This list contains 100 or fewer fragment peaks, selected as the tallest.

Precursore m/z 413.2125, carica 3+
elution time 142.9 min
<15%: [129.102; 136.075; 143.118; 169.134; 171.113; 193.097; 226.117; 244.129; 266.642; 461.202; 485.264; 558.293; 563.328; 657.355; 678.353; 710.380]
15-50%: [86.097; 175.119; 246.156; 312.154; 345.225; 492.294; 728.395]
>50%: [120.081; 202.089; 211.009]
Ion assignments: 175.119 = y1 | 246.156 = y2 | 345.225 = y3 | 492.294 = y4 | 563.328 = y5 | 678.353 = y6 | 461.202 = b4 | 143.118 = int VA-CO | 171.113 = int VA | 312.154 = int PVD | 120.081 = immonium F
Peptide: FSEPVDAFVAR
ID confidence: 0.99
Other possibilities: -
Chemical formula: C57H84N14O17 | Theoretical neutral mass: 1236.6139 Da | Source protein: Argininosuccinate lyase (argH, P59618) | Precursor neutral mass: 1236.616 Da

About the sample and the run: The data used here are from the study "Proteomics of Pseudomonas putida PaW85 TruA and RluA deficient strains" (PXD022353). The sample material stems from Pseudomonas putida KT2440. The sample: strain: PaW85 (KT2440 isogenic); material: whole cells; genotype: rluA deletion; medium: M9 glucose + casamino acids; time: mid-log phase. Proteolysis: trypsin. For these measurements the instrument was LTQ Orbitrap XL.